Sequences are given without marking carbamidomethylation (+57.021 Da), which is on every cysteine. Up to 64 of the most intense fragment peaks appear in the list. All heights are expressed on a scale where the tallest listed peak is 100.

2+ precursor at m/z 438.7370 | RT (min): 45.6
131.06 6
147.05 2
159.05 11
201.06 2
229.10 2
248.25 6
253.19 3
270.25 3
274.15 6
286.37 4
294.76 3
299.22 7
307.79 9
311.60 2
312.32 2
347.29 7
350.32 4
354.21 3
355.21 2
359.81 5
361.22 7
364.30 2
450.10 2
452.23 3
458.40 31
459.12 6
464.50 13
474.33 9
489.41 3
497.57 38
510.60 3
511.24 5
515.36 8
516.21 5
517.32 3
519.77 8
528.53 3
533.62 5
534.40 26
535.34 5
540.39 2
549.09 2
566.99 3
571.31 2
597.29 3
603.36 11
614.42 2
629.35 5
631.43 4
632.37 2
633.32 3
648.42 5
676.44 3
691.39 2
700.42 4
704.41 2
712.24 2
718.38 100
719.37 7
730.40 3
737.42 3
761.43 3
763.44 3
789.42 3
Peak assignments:
718.38  y6+
159.05  b2+
603.36  y5+
474.33  y4+
719.37  y6+ iso1
361.22  y3+
248.25  y2+
274.15  b3+
131.06  a2+
629.35  b6+
700.42  y6-H2O+
789.42  y7+
730.40  b7+
147.05  y1+
Rank 1: SADEIITK [99%]
PTMs: none
Calculated mass: 875.4600 Da
Bond coverage: 7 of 7
Protein match: Sco1/SenC family protein (Bd3223, Q6MID8)
Position in protein: 202-209
Organism: Bdellovibrio bacteriovorus
Precursor neutral mass: 875.459 Da
Order not fixed by the main ion series: none

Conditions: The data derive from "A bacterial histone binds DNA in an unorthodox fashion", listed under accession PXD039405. The proteins underwent trypsin digestion. Tandem mass spectra were obtained by CID. MS2 resolution: low (0.5 m/z tolerance).